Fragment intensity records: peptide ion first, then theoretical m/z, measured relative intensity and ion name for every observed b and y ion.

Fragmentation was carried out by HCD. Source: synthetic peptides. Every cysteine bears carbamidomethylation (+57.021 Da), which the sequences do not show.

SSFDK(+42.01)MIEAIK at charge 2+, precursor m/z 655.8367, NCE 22
147.113;380 <y1>
175.071;90 <b2>
260.197;80 <y2>
322.140;30 <b3>
331.234;140 <y3>
437.167;90 <b4>
437.757;20 <y7^2>
460.277;250 <y4>
495.270;30 <y8^2>
568.805;999 <y9^2>
573.361;160 <y5>
607.272;110 <b5>
612.321;110 <y10^2>
704.401;300 <y6>
738.313;90 <b6>
851.397;110 <b7>
874.507;180 <y7>
980.439;70 <b8>
989.534;370 <y8>
1051.476;120 <b9>
1136.602;160 <y9>
1164.561;280 <b10>

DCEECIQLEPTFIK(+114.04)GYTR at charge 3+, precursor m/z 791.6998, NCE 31
175.119;80 <y1>
276.065;280 <b2>
276.167;30 <y2>
405.107;140 <b3>
426.240;60 <y6^2>
496.251;310 <y4>
499.775;60 <y7^2>
534.150;130 <b4>
598.825;549 <y9^2>
663.346;50 <y10^2>
694.181;170 <b5>
738.389;300 <y5>
807.265;100 <b6>
851.473;170 <y6>
920.475;20 <y14^2>
935.323;80 <b7>
998.542;180 <y7>
1048.407;80 <b8>
1099.589;110 <y8>
1196.642;999 <y9>
1325.685;180 <y10>
1438.769;90 <y11>
1566.828;40 <y12>

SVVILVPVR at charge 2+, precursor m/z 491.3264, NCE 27
175.119;30 <y1>
187.108;629 <b2>
286.176;559 <b3>
348.742;30 <y6^2>
371.240;280 <y3>
398.276;40 <y7^2>
399.260;180 <b4>
470.309;480 <y4>
512.344;50 <b5>
583.393;999 <y5>
696.477;619 <y6>
795.545;410 <y7>

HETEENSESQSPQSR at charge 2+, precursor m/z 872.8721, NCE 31
267.109;999 <b2>
368.156;91 <b3>
487.262;303 <y4>
497.199;91 <b4>
574.294;151 <y5>
626.242;91 <b5>
740.285;91 <b6>
789.385;212 <y7>
827.317;61 <b7>
1005.460;212 <y9>
1119.503;212 <y10>
1478.635;363 <y13>
1607.678;61 <y14>

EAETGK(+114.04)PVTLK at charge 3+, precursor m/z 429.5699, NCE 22
147.113;20 <y1>
201.087;20 <b2>
260.197;20 <y2>
279.186;420 <y5^2>
361.245;90 <y3>
365.672;20 <b6^2>
400.255;40 <y6^2>
428.766;70 <y7^2>
460.313;60 <y4>
479.290;90 <y8^2>
543.811;20 <y9^2>
557.366;999 <y5>
579.330;20 <y10^2>
730.337;10 <b6>

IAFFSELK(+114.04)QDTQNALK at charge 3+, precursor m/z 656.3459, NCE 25
147.113;80 <y1>
185.128;350 <b2>
260.197;30 <y2>
287.171;30 <y5^2>
331.234;20 <y3>
332.197;90 <b3>
445.277;30 <y4>
479.265;20 <b4>
525.785;20 <b8^2>
573.336;40 <y5>
580.307;210 <y9^2>
636.849;90 <y10^2>
674.383;80 <y6>
695.340;40 <b6>
701.370;70 <y11^2>
744.886;380 <y12^2>
789.410;140 <y7>
818.420;440 <y13^2>
818.902;280 <b13^2>
854.420;20 <b14^2>
891.955;999 <y14^2>
917.469;140 <y8>
927.473;450 <y15^2>
1050.562;20 <b8>
1159.607;70 <y9>

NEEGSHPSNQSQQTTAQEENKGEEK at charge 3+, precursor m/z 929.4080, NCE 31
244.093;709 <b2>
276.155;340 <y2>
373.135;270 <b3>
462.219;589 <y4>
631.797;210 <y11^2>
654.248;759 <b6>
682.320;200 <y12^2>
704.357;450 <y6>
833.400;500 <y7>
838.333;190 <b8>
962.443;420 <y8>
1066.988;999 <y19^2>
1080.434;380 <b10>
1090.501;529 <y9>
1161.538;839 <y10>
1167.466;330 <b11>
1295.525;480 <b12>
1363.634;669 <y12>
1423.583;320 <b13>

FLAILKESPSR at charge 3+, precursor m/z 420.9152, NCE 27
175.119;30 <y1>
180.106;20 <y3^2>
261.160;160 <b2>
332.197;40 <b3>
352.190;150 <y6^2>
359.204;70 <y3>
408.732;280 <y7^2>
446.236;160 <y4>
465.274;130 <y8^2>
500.793;999 <y9^2>
557.335;240 <y10^2>
575.278;310 <y5>
703.373;190 <y6>
816.457;140 <y7>

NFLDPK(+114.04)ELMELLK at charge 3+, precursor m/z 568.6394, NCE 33
147.113;90 <y1>
187.144;20 <y3^2>
260.197;70 <y2>
262.119;130 <b2>
373.281;40 <y3>
373.728;20 <y6^2>
375.203;50 <b3>
490.230;50 <b4>
502.324;80 <y4>
559.318;20 <y8^2>
607.844;999 <y9^2>
633.364;160 <y5>
665.358;100 <y10^2>
721.900;40 <y11^2>
746.448;180 <y6>
875.491;230 <y7>
1214.681;70 <y9>

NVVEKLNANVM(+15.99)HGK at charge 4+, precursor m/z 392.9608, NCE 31
147.113;170 <y1>
204.134;559 <y2>
214.119;130 <b2>
244.618;40 <y4^2>
285.666;40 <b5^2>
294.152;260 <y5^2>
341.193;919 <y3>
351.174;290 <y6^2>
386.692;360 <y7^2>
442.230;40 <b4>
443.714;290 <y8^2>
452.575;40 <y12^3>
488.229;999 <y4>
500.256;250 <y9^2>
541.304;40 <b10^2>
564.303;230 <y10^2>
587.297;799 <y5>
628.824;170 <y11^2>
678.359;80 <y12^2>
701.340;659 <y6>
772.377;410 <y7>
886.420;380 <y8>
999.504;180 <y9>